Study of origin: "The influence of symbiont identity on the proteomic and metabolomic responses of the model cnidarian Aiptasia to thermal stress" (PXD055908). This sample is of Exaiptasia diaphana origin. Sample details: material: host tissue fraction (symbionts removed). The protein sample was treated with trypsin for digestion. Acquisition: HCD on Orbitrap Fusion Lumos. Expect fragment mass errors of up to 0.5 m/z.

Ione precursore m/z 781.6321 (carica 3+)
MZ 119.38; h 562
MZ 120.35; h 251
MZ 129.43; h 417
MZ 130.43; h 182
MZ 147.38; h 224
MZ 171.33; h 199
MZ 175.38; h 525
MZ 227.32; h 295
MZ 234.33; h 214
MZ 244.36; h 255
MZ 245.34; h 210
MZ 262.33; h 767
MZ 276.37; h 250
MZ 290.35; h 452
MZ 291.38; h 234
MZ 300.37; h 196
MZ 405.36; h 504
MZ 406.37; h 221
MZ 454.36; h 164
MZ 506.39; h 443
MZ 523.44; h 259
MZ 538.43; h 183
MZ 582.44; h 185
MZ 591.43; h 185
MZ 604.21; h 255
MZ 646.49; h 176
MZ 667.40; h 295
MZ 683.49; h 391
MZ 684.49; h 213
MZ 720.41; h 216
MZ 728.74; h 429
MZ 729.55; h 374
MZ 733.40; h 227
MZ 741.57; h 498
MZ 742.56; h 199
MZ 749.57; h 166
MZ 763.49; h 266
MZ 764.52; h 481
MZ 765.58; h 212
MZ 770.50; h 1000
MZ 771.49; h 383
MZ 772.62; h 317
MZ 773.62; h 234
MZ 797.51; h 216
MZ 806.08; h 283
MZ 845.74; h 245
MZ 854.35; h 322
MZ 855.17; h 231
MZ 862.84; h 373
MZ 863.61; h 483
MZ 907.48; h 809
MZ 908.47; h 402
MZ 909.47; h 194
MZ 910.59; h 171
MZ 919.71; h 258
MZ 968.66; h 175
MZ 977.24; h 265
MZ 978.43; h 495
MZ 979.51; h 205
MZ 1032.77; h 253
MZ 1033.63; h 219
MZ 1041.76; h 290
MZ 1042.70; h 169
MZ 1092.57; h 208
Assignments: {"175.38": "y1", "523.44": "y4", "683.49": "y5", "770.50": "y6", "907.48": "y7", "454.36": "y7++", "978.43": "y8", "1092.57": "y9", "604.21": "y10++", "741.57": "y12++", "806.08": "y13++", "862.84": "y14++", "919.71": "y15++", "977.24": "y16++", "1041.76": "y17++", "262.33": "b2", "506.39": "b4", "733.40": "b6", "591.43": "a5", "684.49": "y5 M+1", "771.49": "y6 M+1", "908.47": "y7 M+1", "979.51": "y8 M+1"}
Assignment: TC(cam)EDINEC(cam)DNNAHSC(cam)GQYR
Reliability: 99%
Alternative assignments: n/a
Mods: carbamidomethylation on C2, carbamidomethylation on C8 and carbamidomethylation on C15; Formula: C89H135N31O38S3; Calculated monoisotopic mass: 2341.8746 Da; Error: -0.1 ppm; Intensity explained: 45%; Bond coverage: 14 of 18; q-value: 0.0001; Protein match: Uncharacterized protein (A0A913Y8P7); Neutral mass: 2341.874 Da; Residues the ladder does not order: T1-C2, C8-D9, G16-Y18